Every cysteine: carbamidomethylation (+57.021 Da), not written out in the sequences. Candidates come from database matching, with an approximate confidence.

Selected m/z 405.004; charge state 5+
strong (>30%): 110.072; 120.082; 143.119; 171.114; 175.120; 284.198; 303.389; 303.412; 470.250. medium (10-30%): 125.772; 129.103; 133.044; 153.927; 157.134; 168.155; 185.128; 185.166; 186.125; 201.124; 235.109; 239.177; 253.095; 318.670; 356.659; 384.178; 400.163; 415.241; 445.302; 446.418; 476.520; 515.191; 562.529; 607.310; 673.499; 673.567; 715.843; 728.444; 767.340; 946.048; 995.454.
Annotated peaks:
110.072: immonium H
120.082: immonium F
133.044: immonium C(cam)
143.119: a2
157.134: internal-AL-CO
171.114: b2
175.120: y1
185.128: internal-AL
253.095: internal-HD
284.198: b3
384.178: y6++
400.163: internal-DFH
415.241: b4
470.250: y4
515.191: internal-DFHD
607.310: y5
767.340: y6
995.454: y8
Ranked matches:
1. VALMVIDFHDICHGTHR (99%)
Molecular formula: C88H137N27O24S2
Monoisotopic mass: 2019.9771 Da
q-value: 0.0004
Protein: GH07286p (Dmel\CG13850, Q9VD14)
Location: 496-512
Taxon: Drosophila melanogaster
Measured neutral mass: 2019.984 Da
Residues the ladder does not order: V1-A2, V5-H9, D10-I11, G14-H16

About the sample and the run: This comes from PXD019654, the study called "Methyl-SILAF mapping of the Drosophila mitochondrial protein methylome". The sample was obtained from Drosophila melanogaster. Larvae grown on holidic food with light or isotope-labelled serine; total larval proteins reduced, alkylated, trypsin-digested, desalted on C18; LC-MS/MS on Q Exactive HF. Protease used: trypsin. MS/MS fragmentation: HCD.